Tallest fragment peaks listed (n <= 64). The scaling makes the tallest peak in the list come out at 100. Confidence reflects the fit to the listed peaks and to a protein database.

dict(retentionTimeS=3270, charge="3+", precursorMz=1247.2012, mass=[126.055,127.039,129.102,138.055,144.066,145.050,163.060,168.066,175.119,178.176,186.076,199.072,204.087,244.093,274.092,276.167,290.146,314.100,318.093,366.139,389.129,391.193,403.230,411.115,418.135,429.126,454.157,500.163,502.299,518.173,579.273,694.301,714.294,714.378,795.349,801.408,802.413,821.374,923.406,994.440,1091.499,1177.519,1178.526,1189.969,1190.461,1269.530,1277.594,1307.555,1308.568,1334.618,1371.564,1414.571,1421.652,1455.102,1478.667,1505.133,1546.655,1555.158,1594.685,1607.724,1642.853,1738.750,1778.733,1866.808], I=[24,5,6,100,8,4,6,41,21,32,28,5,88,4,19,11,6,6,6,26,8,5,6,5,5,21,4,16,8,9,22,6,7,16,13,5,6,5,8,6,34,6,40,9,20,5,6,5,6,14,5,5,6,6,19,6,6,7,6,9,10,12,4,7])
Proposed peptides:
- ESDDALTVNEETSEESHQMEGSGVSPAQTDSTSER, probability 0.99
Formula: C146H231N43O70S
Backbone bonds with an ion: 19 of 34
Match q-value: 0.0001
From protein: Serine/threonine-protein phosphatase 4 regulatory subunit 2 (Ppp4r2, Q0VGB7)
Residues: 330-364
Species: Mus musculus
Residues whose order the peaks leave open: E1-A5, T7-V8, N9-H17, S31-T32, S33-E34
Assignments:
175.119,y1
391.193,y3
579.273,y5
694.301,y6
795.349,y7
923.406,y8
994.440,y9
1091.499,y10
1178.526,y11
1277.594,y12
1334.618,y13
1421.652,y14
1478.667,y15
1607.724,y16
1738.750,y17
1866.808,y18
1455.102,y27 2+
1555.158,y29 2+
518.173,b5
1546.655,y29-NH3 2+
199.072,b2-H2O
314.100,b3-H2O
429.126,b4-H2O
500.163,b5-H2O
714.294,b7-H2O
318.093,SDD internal
389.129,SDDA internal

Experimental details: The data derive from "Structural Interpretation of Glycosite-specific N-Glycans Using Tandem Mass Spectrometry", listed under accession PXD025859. The sample: organism: Mus musculus; material: brain; treatment: hexosaminidase. Proteolysis was carried out with trypsin. Run on Orbitrap Fusion Lumos, fragmented with HCD.